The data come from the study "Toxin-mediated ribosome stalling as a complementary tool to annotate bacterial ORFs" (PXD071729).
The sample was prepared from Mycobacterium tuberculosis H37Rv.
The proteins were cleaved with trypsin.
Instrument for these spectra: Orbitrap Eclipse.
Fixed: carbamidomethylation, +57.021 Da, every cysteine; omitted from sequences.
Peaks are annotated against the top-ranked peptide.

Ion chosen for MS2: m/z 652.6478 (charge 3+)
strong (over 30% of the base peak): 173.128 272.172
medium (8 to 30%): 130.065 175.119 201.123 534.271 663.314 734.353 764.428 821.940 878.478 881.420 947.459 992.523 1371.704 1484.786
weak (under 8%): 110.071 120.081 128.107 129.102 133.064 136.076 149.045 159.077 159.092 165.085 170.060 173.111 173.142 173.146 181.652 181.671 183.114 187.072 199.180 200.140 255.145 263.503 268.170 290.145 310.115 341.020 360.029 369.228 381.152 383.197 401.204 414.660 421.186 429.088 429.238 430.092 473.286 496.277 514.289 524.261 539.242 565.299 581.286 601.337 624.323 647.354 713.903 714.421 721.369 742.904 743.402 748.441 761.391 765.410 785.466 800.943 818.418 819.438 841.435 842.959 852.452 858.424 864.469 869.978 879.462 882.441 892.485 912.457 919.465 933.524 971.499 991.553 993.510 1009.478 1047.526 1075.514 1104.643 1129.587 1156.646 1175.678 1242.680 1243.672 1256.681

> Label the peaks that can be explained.
b2-17^2 120.081, Y immonium 136.076, y1 175.119, y2 290.145, b7-17^2 401.204, y3 421.186, b4 534.271, b5 647.354, y5 663.314, y6 734.353, b6 761.391, b7 818.418, y7 881.420, a8 919.465, b8 947.459, y8 1009.478, a9 1047.526, b9 1075.514

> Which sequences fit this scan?
1) VRDYINGEQFAELMDR (99%)
Probably co-isolated: TVLDTALLHQVIAGHDPR (3+, m/z 652.69): b2 201.123, y2 272.172, b4 429.238, y4 524.261, y8 864.469, y9 992.523, y10 1129.587